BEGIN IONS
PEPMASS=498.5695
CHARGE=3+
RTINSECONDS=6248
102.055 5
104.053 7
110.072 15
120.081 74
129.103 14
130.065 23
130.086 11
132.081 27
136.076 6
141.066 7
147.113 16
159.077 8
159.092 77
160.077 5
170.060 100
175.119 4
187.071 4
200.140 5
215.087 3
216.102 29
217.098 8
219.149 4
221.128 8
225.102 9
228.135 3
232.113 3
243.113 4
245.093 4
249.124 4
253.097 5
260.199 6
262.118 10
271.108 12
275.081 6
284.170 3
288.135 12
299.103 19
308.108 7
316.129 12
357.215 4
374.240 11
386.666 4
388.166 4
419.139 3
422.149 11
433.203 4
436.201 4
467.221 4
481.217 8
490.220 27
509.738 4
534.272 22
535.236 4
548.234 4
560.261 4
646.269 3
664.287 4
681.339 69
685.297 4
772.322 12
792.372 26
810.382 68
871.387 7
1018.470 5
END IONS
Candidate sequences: {"FNLTFVSHDGNDK": "90%"}
Precursor error: -5.3 ppm
Matched intensity: 22%
Bonds covered: 9 of 12
Precursor neutral mass: 1492.687 Da
Order not shown by the fragments: F1-N2, G10-D12
Identified fragments: imm H at 110.072, imm F at 120.081, y1-H2O at 129.103, y1-NH3 at 130.086, y1 at 147.113, b2-NH3 at 245.093, b2 at 262.118, y7++ at 386.666, y4 at 433.203, y8++ at 436.201, y9++ at 509.738, y5 at 548.234, y10++ at 560.261, y6 at 685.297, y7 at 772.322, y8 at 871.387, y9 at 1018.470
Probable second peptide in the scan: WEFC(+57.02)NLK (2+), giving y2 at 260.199, b2 at 316.129, y3 at 374.240, y4 at 534.272, y5 at 681.339, y6 at 810.382

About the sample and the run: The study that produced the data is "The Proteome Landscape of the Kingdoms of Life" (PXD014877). Protease for the digest: trypsin. Recorded with HCD fragmentation (instrument: Q Exactive).